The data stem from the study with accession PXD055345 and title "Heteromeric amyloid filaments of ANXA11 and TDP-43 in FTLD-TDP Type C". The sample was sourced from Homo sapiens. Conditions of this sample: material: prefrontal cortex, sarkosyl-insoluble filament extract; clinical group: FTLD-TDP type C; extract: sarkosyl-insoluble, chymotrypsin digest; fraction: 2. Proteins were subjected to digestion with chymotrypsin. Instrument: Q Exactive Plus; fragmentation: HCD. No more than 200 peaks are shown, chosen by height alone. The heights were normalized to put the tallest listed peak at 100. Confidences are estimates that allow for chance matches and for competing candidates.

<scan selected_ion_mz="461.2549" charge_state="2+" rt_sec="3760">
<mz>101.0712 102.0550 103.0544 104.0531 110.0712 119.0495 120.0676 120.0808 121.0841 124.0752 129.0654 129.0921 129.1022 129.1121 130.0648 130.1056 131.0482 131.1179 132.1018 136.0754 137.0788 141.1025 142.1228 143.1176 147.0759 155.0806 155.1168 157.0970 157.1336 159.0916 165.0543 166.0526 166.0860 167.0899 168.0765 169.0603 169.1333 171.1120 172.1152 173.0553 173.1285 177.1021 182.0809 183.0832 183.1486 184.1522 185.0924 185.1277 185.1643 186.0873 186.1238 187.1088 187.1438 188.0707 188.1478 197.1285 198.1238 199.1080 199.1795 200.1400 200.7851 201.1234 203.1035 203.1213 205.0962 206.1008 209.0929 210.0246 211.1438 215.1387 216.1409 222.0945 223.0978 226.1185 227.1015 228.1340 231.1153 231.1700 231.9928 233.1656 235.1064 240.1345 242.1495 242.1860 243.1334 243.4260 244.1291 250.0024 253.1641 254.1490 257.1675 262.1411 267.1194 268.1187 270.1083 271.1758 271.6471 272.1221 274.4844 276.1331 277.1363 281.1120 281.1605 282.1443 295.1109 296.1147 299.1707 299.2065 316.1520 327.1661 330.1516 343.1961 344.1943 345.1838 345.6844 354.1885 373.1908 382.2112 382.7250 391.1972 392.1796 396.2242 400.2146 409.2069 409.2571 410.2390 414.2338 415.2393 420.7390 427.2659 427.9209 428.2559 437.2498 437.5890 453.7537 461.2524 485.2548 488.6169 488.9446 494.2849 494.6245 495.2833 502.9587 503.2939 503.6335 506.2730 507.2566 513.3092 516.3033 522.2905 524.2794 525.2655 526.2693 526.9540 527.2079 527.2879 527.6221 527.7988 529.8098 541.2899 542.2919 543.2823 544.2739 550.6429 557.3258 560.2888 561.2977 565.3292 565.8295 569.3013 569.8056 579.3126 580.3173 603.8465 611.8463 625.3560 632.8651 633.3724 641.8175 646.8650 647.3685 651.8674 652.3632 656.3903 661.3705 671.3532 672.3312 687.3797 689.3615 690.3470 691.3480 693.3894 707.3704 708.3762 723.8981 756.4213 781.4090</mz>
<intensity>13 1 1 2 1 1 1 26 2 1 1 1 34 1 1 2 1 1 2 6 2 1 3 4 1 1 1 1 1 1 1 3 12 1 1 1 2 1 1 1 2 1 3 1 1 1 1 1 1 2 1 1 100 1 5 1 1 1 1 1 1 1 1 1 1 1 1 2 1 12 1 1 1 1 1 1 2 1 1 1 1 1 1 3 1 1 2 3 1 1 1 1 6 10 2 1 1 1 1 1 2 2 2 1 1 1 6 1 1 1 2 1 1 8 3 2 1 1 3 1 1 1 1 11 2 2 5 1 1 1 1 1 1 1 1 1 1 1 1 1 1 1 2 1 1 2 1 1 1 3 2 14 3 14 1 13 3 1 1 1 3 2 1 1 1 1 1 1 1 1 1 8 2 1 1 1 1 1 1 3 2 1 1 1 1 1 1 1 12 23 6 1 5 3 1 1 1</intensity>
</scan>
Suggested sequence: TIQGLKDF 99%
Modified residues: none | Formula: C42H68N10O13 | Monoisotopic mass: 920.4967 Da | Precursor mass error: -1.6 ppm | Cleavages seen: 6 of 7 | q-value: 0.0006 | Protein: Aconitate hydratase, mitochondrial (ACO2, Q99798) | Position in protein: 725-732 | Taxon: Homo sapiens | Residues the ladder does not order: T1-I2
Explained peaks:
m/z 101.07: immonium Q
m/z 120.08: immonium F
m/z 121.08: immonium F M+1
m/z 143.12: int GL-CO
m/z 166.09: y1
m/z 167.09: y1 M+1
m/z 171.11: int GL
m/z 186.09: int QG
m/z 187.14: a2
m/z 188.15: a2 M+1
m/z 197.13: b2-H2O
m/z 215.14: b2
m/z 216.14: b2 M+1
m/z 242.15: int IQ
m/z 242.19: int LK
m/z 244.13: int KD
m/z 281.11: y2
m/z 299.17: int IQG
m/z 299.21: int GLK
m/z 343.20: b3
m/z 345.18: y6-H2O 2+
m/z 345.68: y6-H2O 2+ M+1
m/z 354.19: y6 2+
m/z 382.21: b4-H2O
m/z 391.20: y3-H2O
m/z 392.18: y3-NH3
m/z 400.21: b4
m/z 409.21: y3
m/z 414.23: int GLKD
m/z 415.24: int GLKD M+1
m/z 427.27: int QGLK
m/z 461.25: prec 2+
m/z 522.29: y4
m/z 561.30: y5-H2O
m/z 579.31: y5
m/z 580.32: y5 M+1
m/z 689.36: y6-H2O
m/z 690.35: y6-NH3
m/z 691.35: y6-NH3 M+1
m/z 707.37: y6
m/z 708.38: y6 M+1
m/z 756.42: b7